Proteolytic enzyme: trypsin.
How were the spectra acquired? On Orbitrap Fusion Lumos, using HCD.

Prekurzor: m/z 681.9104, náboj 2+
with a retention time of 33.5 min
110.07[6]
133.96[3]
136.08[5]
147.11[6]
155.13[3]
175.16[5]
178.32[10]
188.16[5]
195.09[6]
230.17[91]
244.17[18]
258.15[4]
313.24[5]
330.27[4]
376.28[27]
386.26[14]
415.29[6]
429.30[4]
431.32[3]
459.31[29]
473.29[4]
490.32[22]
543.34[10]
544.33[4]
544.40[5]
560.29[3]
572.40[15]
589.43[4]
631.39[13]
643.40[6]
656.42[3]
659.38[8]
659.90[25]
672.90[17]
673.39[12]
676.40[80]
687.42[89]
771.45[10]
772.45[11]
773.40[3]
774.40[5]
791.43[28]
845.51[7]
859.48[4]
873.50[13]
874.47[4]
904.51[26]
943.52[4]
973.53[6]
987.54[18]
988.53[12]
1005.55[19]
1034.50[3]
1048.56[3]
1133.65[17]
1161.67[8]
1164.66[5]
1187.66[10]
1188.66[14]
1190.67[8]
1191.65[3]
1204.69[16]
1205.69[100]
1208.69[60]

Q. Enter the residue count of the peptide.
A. It contains 7 residues.

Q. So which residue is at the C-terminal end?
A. Lysine (K).

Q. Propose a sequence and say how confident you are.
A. TK(tmt)IDWNK(tmt) (prob. 99%)

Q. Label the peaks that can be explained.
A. 230.17 whole tag | 376.28 y1 | 431.32 a2 | 459.31 b2 | 473.29 y2-NH3 | 490.32 y2 | 544.40 a3 | 572.40 b3 | 631.39 y6(2+) | 659.38 y3-NH3 | 672.90 prec-H2O(2+) | 673.39 prec-NH3(2+) | 676.40 y3 | 687.42 b4 | 774.40 y4-NH3 | 791.43 y4 | 845.51 a5 | 873.50 b5 | 904.51 y5 | 987.54 b6

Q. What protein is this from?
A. F-actin-capping protein subunit alpha-1 (CAPZA1, P52907), residues 267 to 273; number of other genes with the same peptide: 1.

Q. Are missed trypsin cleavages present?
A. Missed after K2; count 1.